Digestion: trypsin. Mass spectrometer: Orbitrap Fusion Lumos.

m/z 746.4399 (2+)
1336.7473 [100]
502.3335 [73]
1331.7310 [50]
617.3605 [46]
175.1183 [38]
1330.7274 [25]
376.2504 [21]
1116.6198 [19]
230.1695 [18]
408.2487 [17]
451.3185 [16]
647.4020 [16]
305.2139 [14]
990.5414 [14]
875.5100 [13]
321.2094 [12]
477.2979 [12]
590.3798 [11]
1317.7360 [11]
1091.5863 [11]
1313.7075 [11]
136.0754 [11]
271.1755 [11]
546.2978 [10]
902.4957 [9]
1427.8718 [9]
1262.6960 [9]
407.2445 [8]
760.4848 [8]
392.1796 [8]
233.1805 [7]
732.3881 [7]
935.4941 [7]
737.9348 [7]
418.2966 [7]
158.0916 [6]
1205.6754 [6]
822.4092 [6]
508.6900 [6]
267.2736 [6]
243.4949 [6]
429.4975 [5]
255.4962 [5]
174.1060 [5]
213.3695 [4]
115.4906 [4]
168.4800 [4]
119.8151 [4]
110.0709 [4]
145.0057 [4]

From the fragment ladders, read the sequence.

Given a precursor m/z of 746.4399 and a charge of 2+, the neutral mass equals 1490.865 Da.

The y ladder begins at 19.018 (water plus a proton) and is read from the C-terminus:
y1 175.1183: +156.1005 = R
y? 502.3335: +327.2152 = a stretch of undetermined residues
y? 617.3605: +115.0270 = D
y? 732.3881: +115.0276 = possibly D
y? 902.4957: +170.1076 = tentatively A + V, or G + L/I, order unknown
y? 1116.6198: +214.1241 = tentatively L/I + T, order unknown
Remainder from the last y ion to MH+: 375.25 = A with the terminal +304.21

b ions in order from the N-terminus, measured from a proton (1.007):
b1 376.2504: +375.2431 = A with the terminal +304.21
b2 477.2979: +101.0475 = T
b3 590.3798: +113.0819 = L/I
b4 647.4020: +57.0222 = G
b5 760.4848: +113.0828 = L/I
b6 875.5100: +115.0252 = possibly D
b7 990.5414: +115.0314 = D
b8 1091.5863: +101.0449 = T
What is left from the last b ion to MH+ less water: 382.28 = a stretch of undetermined residues

Given the precursor mass, the b ion at 1091.5863 and the y ion at 175.1183 break bonds that are 226.18 apart: possibly L/I + L/I

What the steps support is [+304.2071]-ATLGL<gap 115.0252>DT<gap 226.18>R; they leave the rest open. I and L are not distinguished.

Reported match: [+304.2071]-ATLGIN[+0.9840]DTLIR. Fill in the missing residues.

115.0252: N[+0.9840], 115.027 by calculation
226.18: LI, 226.168 by calculation
Total: 1490.863 Da calculated, 1490.865 Da from the precursor.

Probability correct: 0.99
Fragment annotation: 158.09 = y1-NH3, 175.12 = y1, 271.18 = y2-NH3, 305.21 = whole tag, 376.25 = b1, 477.30 = b2, 502.33 = y4, 590.38 = b3, 617.36 = y5, 647.40 = b4, 732.39 = y6, 760.48 = b5, 875.51 = b6, 902.50 = y8, 990.54 = b7, 1091.59 = b8, 1116.62 = y10